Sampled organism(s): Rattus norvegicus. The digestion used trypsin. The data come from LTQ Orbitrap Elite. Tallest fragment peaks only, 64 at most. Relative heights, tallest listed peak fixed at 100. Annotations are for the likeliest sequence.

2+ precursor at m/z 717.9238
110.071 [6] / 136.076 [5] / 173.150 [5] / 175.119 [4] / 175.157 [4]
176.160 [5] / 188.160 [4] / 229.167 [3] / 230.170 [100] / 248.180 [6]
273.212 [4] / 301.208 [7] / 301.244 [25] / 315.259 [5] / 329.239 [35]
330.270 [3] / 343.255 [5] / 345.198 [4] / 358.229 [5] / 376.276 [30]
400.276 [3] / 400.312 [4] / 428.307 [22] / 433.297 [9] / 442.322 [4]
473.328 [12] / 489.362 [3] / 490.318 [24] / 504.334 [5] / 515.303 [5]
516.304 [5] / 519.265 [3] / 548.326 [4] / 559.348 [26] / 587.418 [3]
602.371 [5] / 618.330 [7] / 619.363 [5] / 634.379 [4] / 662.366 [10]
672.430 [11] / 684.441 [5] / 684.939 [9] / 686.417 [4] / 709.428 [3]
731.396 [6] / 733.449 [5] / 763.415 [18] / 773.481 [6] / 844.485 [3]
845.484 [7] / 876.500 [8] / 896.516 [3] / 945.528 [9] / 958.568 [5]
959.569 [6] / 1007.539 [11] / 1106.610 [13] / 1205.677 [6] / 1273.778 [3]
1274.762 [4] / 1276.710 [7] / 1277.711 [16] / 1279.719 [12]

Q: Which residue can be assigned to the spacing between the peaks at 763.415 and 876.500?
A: Gap of 113.085 observed, consistent with residue mass 113.084 for leucine or isoleucine (L/I).

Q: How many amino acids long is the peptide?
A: Number of residues: 9.

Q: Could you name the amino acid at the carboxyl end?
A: Lysine (K).

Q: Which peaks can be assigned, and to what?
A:
230.170,cleaved tag
329.239,b1
376.276,y1
559.348,b3
301.244,a1
490.318,y2
428.307,b2
763.415,y5
1106.610,y8
1007.539,y7
672.430,b4
662.366,y4
945.528,b7
876.500,y6
773.481,b5
400.312,a2

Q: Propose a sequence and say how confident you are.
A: [TMT6plex]-VVMITGDNK[TMT6plex]
Chance of being right: 99%